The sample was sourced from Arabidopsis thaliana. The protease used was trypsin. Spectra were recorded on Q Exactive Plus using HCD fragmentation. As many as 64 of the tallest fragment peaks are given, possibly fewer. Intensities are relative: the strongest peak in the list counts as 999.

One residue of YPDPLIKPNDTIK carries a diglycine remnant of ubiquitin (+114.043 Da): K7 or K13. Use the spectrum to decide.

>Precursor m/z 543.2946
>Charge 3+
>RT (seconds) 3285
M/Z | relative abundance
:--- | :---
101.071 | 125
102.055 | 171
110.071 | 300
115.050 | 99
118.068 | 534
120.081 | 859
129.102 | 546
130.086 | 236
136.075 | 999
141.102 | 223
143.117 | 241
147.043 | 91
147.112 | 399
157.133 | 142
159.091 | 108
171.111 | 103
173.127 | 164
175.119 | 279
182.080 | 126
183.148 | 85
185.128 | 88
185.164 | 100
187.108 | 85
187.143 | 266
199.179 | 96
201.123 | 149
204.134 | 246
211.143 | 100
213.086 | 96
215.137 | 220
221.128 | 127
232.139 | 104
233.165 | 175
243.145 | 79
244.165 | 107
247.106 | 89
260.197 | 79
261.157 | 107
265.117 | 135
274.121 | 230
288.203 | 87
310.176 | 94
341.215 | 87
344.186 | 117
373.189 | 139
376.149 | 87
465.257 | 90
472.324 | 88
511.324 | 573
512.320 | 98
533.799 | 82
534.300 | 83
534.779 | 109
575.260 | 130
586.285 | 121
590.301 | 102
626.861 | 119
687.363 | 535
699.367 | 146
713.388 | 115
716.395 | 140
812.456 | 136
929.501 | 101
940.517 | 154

YPDPLIK(gg)PNDTIK, with K7 as the site. Putting the modification on K7 matches y1 at 147.112, y6++ at 344.186 and y6 at 687.363; putting it on K13 does not.

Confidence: 99%
Ion assignments: y1 +K at 147.11 | y2 +I at 260.20 | y6 at 687.36 | y6++ at 344.19 | y7 +K(gg) at 929.50 | y7++ at 465.26 | y10++ +PLI at 626.86 | b3 +YPD at 376.15 | b5 +PL at 586.29 | b6 +I at 699.37 | y1-H2O at 129.10 | y1-NH3 at 130.09 | immonium Y at 136.08